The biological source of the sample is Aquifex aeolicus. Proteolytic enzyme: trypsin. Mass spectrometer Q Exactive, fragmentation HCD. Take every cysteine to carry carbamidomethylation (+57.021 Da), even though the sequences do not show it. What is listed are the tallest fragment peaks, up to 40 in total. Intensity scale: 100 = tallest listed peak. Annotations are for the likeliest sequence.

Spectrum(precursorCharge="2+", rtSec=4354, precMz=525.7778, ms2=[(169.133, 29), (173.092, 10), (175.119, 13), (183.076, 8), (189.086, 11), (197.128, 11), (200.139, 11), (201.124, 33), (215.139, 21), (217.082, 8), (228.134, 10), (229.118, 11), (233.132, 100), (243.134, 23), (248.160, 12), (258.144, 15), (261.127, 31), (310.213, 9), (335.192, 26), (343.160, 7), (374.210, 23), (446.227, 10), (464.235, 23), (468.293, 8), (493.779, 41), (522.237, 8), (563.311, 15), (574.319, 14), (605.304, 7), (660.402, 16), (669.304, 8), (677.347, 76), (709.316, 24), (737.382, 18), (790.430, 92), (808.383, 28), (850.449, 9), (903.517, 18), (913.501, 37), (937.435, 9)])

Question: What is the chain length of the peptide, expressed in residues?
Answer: It contains 9 residues.

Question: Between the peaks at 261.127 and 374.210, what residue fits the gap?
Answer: The gap amounts to 113.083; the matching residue is leucine or isoleucine (L/I) at residue mass 113.084.

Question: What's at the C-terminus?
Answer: Lysine, symbol K.

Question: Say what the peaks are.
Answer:
189.086 → internal ST
197.128 → b2-64
200.139 → internal IN-28
201.124 → internal VE-28
217.082 → internal ES
228.134 → internal IN
229.118 → internal VE
233.132 → a2
248.160 → y2
261.127 → b2
310.213 → b3-64
335.192 → y3
343.160 → internal NVE
374.210 → b3
446.227 → y4-18
464.235 → y4
493.779 → parent-64(2+)
677.347 → y6
790.430 → y7
903.517 → y8

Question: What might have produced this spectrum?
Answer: M[Oxidation]LINVESTK 0.99

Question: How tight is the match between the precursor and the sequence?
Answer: m/z calculated: 525.7786. Resulting error: -1.6 ppm.

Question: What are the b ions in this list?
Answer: b2 and b3.

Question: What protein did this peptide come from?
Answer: DUF302 domain-containing protein (aq_598, O66857), residues 4 to 12.

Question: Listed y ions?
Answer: y2, y3, y4, y6, y7 and y8.